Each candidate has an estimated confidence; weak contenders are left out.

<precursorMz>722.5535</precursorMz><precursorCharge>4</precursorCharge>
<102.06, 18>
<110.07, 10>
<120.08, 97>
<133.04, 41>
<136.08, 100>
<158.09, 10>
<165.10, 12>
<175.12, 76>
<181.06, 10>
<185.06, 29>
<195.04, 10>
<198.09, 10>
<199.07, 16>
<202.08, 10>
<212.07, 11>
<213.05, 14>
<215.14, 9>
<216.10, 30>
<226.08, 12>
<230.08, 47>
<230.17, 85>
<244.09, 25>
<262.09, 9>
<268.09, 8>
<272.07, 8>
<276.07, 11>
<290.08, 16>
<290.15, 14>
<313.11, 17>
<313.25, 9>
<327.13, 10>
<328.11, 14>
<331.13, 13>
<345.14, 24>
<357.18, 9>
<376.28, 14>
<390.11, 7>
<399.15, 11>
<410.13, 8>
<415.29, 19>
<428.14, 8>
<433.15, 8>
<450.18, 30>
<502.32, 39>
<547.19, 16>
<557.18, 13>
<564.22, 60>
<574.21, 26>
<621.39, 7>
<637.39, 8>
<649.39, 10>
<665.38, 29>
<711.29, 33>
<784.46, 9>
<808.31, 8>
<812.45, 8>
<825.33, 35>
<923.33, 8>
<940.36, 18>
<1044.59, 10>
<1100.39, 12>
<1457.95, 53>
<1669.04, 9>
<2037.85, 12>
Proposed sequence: DNTNEIYSGK[+229.1629]FC[+57.0215]EC[+57.0215]DNFNC[+57.0215]DR (confidence 99%)
Modifications: a TMT 6/10/11-plex tag on K10, carbamidomethylation on C12, carbamidomethylation on C14 and carbamidomethylation on C19
Formula: C115[13C]4H176N33[15N]O44S3
Error: +0.1 ppm
Matched intensity: 81%
Backbone bonds with an ion: 12 of 20
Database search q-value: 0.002
From protein: Integrin beta-1 (ITGB1, P05556)
Protein positions: 542-562
Protein's organism: Homo sapiens
Peak labels: immonium E at 102.06, immonium F at 120.08, immonium C(cam) at 133.04, immonium Y at 136.08, y1-NH3 at 158.09, y1 at 175.12, NT-H2O internal at 198.09, a2 at 202.08, b2-H2O at 212.07, b2-NH3 at 213.05, NT internal at 216.10, NE-H2O internal at 226.08, b2 at 230.08, cleaved tag at 230.17, NE internal at 244.09, C[+57.0215]E-CO internal at 262.09, C[+57.0215]E-H2O internal at 272.07, C[+57.0215]D internal at 276.07, C[+57.0215]E internal at 290.08, y2 at 290.15, b3-H2O at 313.11, TNE-H2O internal at 327.13, b3 at 331.13, TNE internal at 345.14, NEI internal at 357.18, C[+57.0215]DN internal at 390.11, GK[+229.1629] internal at 415.29, b4-NH3 at 428.14, y3-NH3 at 433.15, y3 at 450.18, SGK[+229.1629] internal at 502.32, y4-NH3 at 547.19, b5-NH3 at 557.18, y4 at 564.22, b5 at 574.21, SGK[+229.1629]F internal at 649.39, YSGK[+229.1629] internal at 665.38, y5 at 711.29, y6-NH3 at 808.31, y6 at 825.33, y7-NH3 at 923.33, y7 at 940.36, y8 at 1100.39, y14 at 2037.85

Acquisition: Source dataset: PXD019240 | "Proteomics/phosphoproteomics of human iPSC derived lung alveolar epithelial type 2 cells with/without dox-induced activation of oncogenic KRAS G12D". Taxonomy: Homo sapiens. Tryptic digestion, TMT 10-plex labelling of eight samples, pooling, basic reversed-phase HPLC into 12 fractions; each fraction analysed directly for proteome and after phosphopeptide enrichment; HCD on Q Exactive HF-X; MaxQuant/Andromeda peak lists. Conditions of this sample: strain: iPSC line with NKX2-1 GFP and SFTPC tdTomato reporters; material: iPSC-derived alveolar epithelial type 2 cells; genotype: doxycycline-inducible KRAS G12D in AAVS1; extract: whole proteome; tmt mix: doxycycline vs vehicle. Proteolysis: trypsin. Recorded on Q Exactive HF-X. Charge deconvolution was applied to those fragments whose charge was readable.